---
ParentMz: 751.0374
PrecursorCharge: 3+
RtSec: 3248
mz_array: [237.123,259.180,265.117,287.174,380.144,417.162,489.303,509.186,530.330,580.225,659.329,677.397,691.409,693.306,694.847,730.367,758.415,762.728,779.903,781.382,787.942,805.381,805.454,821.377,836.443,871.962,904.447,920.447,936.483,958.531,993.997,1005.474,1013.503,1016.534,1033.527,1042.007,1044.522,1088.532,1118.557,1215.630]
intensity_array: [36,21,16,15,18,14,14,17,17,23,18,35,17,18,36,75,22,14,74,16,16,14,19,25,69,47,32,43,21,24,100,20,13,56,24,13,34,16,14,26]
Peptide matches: {"YTDEALVAAAQLSHQYISDR": "almost certain, 99%"}
Modified residues: none
Chemical formula: C98H151N27O34
Theoretical neutral mass: 2250.0917 Da
Precursor error: -0.6 ppm
Intensity explained: 57%
Bond coverage: 11 of 19
Labelled peaks: 237.123 (a2), 265.117 (b2), 380.144 (b3), 417.162 (internal-TDEA), 509.186 (b4), 580.225 (b5), 659.329 (y11++), 693.306 (b6), 694.847 (y12++), 730.367 (y13++), 779.903 (y14++), 781.382 (y6), 836.443 (y15++), 871.962 (y16++), 936.483 (y17++), 993.997 (y18++), 1044.522 (y19++), 1118.557 (y9)

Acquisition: Species sampled: Arabidopsis thaliana. The sample: extract: IgG bead affinity purification, in-gel tryptic digest. Protease used: trypsin. Run on maXis.